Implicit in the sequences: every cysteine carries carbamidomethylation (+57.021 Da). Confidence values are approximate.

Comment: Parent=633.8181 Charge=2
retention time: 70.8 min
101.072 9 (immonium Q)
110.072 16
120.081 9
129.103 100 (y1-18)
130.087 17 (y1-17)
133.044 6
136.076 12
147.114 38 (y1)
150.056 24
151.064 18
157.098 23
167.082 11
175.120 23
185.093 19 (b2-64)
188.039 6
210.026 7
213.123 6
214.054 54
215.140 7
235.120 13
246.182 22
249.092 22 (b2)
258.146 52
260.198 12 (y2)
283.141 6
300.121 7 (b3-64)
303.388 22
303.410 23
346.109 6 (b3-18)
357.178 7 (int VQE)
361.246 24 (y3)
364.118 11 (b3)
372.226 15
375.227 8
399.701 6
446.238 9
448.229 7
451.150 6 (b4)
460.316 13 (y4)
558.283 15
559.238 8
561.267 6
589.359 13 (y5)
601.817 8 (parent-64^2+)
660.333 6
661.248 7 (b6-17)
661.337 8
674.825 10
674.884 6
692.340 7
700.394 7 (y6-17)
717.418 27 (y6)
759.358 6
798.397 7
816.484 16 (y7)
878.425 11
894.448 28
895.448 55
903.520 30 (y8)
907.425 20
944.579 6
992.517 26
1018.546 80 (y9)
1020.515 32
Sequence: TM(+15.99)DSVQEVTLK
Estimated confidence: almost certain, 99%
Mods: oxidation on M2
Precursor error: +3.4 ppm
Cleavages seen: 9 of 10
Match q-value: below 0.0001
Protein's organism: Drosophila melanogaster
Measured neutral mass: 1265.622 Da
Order taken from the database: T1-M2

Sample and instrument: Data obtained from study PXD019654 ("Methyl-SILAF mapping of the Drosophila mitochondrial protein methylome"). The analysed material came from Drosophila melanogaster. Proteolytic enzyme: trypsin. Ion dissociation was performed by HCD.